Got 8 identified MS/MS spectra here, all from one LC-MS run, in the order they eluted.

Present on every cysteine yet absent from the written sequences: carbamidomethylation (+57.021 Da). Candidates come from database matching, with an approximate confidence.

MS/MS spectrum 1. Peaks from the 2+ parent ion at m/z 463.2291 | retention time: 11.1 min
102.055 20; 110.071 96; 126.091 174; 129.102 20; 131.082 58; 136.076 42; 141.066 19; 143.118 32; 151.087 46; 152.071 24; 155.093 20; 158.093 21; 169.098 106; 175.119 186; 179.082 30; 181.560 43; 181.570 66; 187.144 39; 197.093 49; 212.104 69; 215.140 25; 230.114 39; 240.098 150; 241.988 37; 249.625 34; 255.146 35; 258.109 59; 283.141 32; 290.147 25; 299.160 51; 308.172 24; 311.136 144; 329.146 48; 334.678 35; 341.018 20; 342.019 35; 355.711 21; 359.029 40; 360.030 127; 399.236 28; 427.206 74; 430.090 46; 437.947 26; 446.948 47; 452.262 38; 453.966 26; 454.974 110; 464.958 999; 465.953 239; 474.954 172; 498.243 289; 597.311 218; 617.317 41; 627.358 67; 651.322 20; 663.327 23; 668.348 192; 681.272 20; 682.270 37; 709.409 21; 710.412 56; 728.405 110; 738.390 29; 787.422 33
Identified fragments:
  110.071 imm. H
  158.093 y1-NH3
  175.119 y1
  230.114 a3
  240.098 b3-H2O
  249.625 y4++
  258.109 b3
  290.147 y2
  299.160 y5++
  308.172 int(VAH)
  311.136 b4-H2O
  329.146 b4
  334.678 y6++
  427.206 y3
  498.243 y4
  597.311 y5
  651.322 y6-NH3
  668.348 y6
Proposed peptide: [Acetyl]-GGTAVAHDR, probability 85%

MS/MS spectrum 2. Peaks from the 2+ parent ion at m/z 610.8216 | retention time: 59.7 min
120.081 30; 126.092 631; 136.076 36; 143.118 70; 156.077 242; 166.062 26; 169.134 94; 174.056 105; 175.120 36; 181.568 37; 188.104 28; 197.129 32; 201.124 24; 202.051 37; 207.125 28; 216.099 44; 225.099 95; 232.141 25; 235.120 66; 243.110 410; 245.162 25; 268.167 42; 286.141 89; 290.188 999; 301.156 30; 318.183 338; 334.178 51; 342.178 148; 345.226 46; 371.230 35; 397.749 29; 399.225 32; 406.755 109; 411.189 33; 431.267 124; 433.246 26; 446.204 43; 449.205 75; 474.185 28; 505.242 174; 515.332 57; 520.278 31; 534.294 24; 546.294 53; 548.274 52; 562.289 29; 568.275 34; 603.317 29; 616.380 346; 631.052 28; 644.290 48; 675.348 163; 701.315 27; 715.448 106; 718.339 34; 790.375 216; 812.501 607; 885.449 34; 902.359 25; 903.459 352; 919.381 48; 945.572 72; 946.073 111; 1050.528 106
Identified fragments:
  120.081 imm. F
  126.092 imm. K(ac)-NH3
  136.076 imm. Y
  143.118 a1
  156.077 y1
  225.099 y2-H2O
  243.110 y2
  286.141 int(LDG)
  290.188 a2
  301.156 b2-NH3
  318.183 b2
  334.178 int(GIY)
  342.178 y3
  399.225 int(LDGI)
  431.267 b3
  433.246 int(GIYV)
  449.205 int(DGIY)
  505.242 y4
  546.294 b4
  603.317 b5
  675.348 y6
  790.375 y7
  885.449 y8-H2O
  903.459 y8
  1050.528 y9
Proposed peptide: K[Acetyl]FLDGIYVSH, probability 99%

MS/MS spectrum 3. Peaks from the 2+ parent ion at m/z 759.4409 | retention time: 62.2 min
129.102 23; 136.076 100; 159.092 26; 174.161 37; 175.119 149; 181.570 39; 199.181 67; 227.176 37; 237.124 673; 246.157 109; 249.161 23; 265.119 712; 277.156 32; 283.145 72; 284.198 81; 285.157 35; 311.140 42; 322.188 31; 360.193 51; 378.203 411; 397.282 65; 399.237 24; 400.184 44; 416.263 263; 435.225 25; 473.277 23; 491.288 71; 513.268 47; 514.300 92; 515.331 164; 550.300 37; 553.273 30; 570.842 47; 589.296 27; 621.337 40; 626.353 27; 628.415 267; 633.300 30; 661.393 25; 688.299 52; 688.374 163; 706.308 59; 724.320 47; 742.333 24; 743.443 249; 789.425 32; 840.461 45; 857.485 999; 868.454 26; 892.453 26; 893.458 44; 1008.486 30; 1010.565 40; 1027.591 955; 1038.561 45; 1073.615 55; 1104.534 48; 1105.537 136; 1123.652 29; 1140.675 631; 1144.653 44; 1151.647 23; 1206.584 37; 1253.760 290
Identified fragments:
  136.076 imm. Y
  175.119 y1
  199.181 int(LL-CO)
  227.176 int(LL)
  237.124 a2
  246.157 y2
  249.161 int(YL-CO)
  265.119 b2
  277.156 int(YL)
  284.198 int(LK[Acetyl])
  285.157 int(K[Acetyl]N)
  360.193 b3-H2O
  378.203 b3
  397.282 int(LLK[Acetyl])
  399.237 y3-NH3
  400.184 int(K[Acetyl]ND)
  416.263 y3
  473.277 b4-H2O
  491.288 b4
  513.268 int(LK[Acetyl]ND)
  514.300 y8++
  515.331 y4
  570.842 y9++
  628.415 y5
  661.393 b5
  743.443 y6
  840.461 y7-NH3
  857.485 y7
  1010.565 y8-NH3
  1027.591 y8
  1123.652 y9-NH3
  1140.675 y9
  1253.760 y10
Proposed peptide: TYLLK[Acetyl]NDLVK[Acetyl]AR, probability 90%

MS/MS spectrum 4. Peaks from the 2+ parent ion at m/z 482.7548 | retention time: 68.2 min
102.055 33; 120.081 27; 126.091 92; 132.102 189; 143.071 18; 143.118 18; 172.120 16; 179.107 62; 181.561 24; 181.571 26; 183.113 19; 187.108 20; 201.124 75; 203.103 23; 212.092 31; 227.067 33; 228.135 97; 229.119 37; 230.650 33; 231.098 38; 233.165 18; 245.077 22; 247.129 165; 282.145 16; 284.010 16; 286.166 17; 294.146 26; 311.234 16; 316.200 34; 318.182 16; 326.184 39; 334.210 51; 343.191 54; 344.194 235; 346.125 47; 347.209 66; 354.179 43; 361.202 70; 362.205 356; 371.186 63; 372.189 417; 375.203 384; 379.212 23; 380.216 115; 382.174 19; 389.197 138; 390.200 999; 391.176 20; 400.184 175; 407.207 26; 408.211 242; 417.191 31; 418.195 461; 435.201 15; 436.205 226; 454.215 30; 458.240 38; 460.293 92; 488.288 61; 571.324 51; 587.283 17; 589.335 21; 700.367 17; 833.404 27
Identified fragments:
  102.055 imm. E
  120.081 imm. F
  126.091 imm. K(ac)-NH3
  132.102 y1
  143.118 a1
  228.135 b2
  229.119 y2-H2O
  247.129 y2
  286.166 b5-H2O++
  347.209 a3
  375.203 b3
  460.293 a4
  488.288 b4
  571.324 b5-H2O
  589.335 b5
  700.367 b6-H2O
  833.404 b7
Proposed peptide: K[Acetyl]GFITEDL, probability 99%

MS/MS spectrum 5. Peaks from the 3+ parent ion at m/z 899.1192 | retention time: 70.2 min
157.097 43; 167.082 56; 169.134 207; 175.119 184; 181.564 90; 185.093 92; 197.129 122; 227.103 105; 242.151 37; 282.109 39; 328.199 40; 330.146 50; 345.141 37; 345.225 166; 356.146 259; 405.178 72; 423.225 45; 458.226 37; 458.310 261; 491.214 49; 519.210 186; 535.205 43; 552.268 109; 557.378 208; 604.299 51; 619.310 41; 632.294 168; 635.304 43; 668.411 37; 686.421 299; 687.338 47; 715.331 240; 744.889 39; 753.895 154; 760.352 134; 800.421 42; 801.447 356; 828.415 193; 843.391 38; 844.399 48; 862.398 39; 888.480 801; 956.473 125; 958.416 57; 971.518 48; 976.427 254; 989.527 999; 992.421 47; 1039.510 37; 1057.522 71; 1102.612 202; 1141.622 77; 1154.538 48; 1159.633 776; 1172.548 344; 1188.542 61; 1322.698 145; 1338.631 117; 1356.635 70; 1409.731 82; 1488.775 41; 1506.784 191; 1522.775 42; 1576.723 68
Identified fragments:
  157.097 int(PS-CO)
  167.082 int(PS-H2O)
  169.134 int(VP-CO)
  175.119 y1
  185.093 int(PS)
  197.129 int(VP)
  227.103 int(PE)
  328.199 y2-NH3
  345.225 y2
  356.146 int(PEE)
  405.178 int(PSYG)
  458.310 y3
  519.210 int(PEEY)
  557.378 y4
  619.310 int(PSYGLT)
  632.294 int(PEEYL)
  668.411 y5-H2O
  686.421 y5
  744.889 y13-H2O++
  753.895 y13++
  801.447 y6
  888.480 y7
  971.518 y8-H2O
  989.527 y8
  1102.612 y9
  1141.622 y10-H2O
  1159.633 y10
  1172.548 b10-NH3
  1322.698 y11
  1356.635 b12-NH3
  1409.731 y12
  1488.775 y13-H2O
  1506.784 y13
Proposed peptide: LVPEEYLQ[Deamidated]TDPSYGLTSDEVLK[Acetyl]R, probability 90%

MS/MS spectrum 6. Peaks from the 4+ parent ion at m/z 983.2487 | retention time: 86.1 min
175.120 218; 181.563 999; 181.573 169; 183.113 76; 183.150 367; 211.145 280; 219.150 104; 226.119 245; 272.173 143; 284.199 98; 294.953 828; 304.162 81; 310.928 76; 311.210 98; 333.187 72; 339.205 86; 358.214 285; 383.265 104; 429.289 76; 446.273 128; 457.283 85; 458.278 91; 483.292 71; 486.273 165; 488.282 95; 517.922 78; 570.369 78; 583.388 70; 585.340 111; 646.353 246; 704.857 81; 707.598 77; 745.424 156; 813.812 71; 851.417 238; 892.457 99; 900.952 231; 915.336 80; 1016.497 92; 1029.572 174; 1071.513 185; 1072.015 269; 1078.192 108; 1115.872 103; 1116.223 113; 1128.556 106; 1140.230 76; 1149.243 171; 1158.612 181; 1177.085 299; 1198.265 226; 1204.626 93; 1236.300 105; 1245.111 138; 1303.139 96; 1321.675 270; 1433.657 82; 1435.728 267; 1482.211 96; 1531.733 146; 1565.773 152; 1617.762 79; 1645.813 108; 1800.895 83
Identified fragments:
  175.120 y1
  226.119 b3
  311.210 a4
  333.187 y3
  339.205 b4
  358.214 int(PLF)
  383.265 int(VLK[Acetyl])
  446.273 y4
  457.283 int(PLFV)
  458.278 a5
  486.273 b5
  570.369 int(PLFVL)
  585.340 b6
  646.353 y6
  745.424 y7
  851.417 y14++
  900.952 y15++
  1029.572 y9
  1071.513 y18++
  1072.015 y18++ isotope
  1078.192 y27+++
  1115.872 y28+++
  1158.612 y10
  1245.111 y21++
  1321.675 y11
  1435.728 y12
  1531.733 y26++
  1800.895 y15
Proposed peptide: GAPLFVLK[Acetyl]TVEEDHPIPEDVHENYENK[Acetyl]VAELASR, probability 85%

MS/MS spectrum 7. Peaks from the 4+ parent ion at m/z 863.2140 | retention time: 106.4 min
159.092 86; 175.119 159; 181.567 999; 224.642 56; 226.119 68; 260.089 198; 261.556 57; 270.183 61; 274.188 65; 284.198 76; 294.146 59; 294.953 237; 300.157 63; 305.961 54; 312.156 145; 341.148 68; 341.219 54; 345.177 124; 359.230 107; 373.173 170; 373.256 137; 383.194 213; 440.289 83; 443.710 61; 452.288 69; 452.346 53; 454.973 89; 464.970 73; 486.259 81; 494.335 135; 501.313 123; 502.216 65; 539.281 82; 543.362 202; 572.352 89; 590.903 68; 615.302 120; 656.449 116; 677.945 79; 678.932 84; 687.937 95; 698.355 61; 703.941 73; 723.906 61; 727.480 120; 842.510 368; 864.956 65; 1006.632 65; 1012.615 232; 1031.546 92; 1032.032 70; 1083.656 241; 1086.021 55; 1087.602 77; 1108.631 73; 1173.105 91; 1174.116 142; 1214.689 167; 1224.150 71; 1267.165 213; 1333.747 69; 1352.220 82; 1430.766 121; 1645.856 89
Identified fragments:
  159.092 imm. W
  175.119 y1
  260.089 b3
  274.188 y2
  300.157 int(DAI)
  345.177 a4
  373.173 b4
  373.256 y3
  486.259 b5
  494.335 int(PLLK[Acetyl])
  543.362 y4
  615.302 b6
  656.449 y5
  727.480 y6
  842.510 y7
  1012.615 y8
  1083.656 y9
  1108.631 b10
  1214.689 y10
  1333.747 b12
  1430.766 y12
  1645.856 y14
Proposed peptide: SGDIIEPLLK[Acetyl]PQWWVSQSEMAK[Acetyl]DAIK[Acetyl]VVR, probability 85%

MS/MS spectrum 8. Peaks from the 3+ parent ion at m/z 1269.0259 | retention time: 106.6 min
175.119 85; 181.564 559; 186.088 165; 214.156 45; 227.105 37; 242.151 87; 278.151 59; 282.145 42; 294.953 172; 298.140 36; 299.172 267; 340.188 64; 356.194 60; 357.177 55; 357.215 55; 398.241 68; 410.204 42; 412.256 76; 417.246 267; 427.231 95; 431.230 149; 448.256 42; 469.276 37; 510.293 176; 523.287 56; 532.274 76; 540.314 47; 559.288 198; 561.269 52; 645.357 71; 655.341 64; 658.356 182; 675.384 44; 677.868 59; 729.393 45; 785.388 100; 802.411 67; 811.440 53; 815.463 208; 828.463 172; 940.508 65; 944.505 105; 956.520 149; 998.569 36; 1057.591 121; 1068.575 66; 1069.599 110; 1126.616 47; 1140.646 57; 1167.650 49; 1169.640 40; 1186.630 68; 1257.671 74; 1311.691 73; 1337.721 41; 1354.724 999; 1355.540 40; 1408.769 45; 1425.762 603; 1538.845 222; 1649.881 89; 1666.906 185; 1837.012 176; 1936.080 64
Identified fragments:
  175.119 y1
  186.088 b2
  214.156 int(IQ-CO)
  227.105 int(PE)
  242.151 int(IQ)
  282.145 b3-NH3
  298.140 int(PAE)
  299.172 b3
  340.188 int(PEL)
  356.194 int(NIQ)
  357.177 int(QLD)
  398.241 int(K[Acetyl]QV)
  410.204 b4-NH3
  412.256 int(K[Acetyl]QI)
  417.246 y3
  427.231 b4
  431.230 int(K[Acetyl]PY)
  469.276 int(NIQL)
  510.293 int(PELK[Acetyl])
  523.287 b5-NH3
  532.274 y4
  540.314 b5
  559.288 int(PYK[Acetyl]Q)
  645.357 y5
  655.341 b6
  658.356 int(PYK[Acetyl]QV)
  677.868 y12++
  785.388 b7-NH3
  802.411 b7
  815.463 y7
  828.463 int(PYK[Acetyl]QVK[Acetyl])
  944.505 y8
  1057.591 y9
  1169.640 y29+++
  1186.630 y10
  1257.671 y11
  1311.691 b11
  1354.724 y12
  1425.762 y13
  1538.845 y14
  1649.881 y15-NH3
  1666.906 y15
  1837.012 y16
  1936.080 y17
Proposed peptide: ANIQLDFPELK[Acetyl]PYK[Acetyl]QVK[Acetyl]QIAPAELEGLLDLER, probability 85%

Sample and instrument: Source species: Saccharomyces cerevisiae. The study measures how much alanine is wrongly incorporated into yeast proteins when cells express one of 57 alanine tRNAs with altered anticodons. Each strain carries a single-copy plasmid with one tRNA variant under doxycycline induction, and the proteome is analysed by LC-MS/MS to detect substitutions of the codon-specified amino acid by alanine. Bead-beating lysis, reduction/alkylation, LysC digestion (or Sulfo-NHS acetylation plus trypsin for Lys variants), C18 stage-tip desalting; C18 nanoLC 95-min gradient, Orbitrap Eclipse data-dependent HCD MS/MS. Experimental condition: material: cells; medium: medium lacking leucine and uracil. The protease used was trypsin. Acquisition: HCD on Orbitrap Eclipse.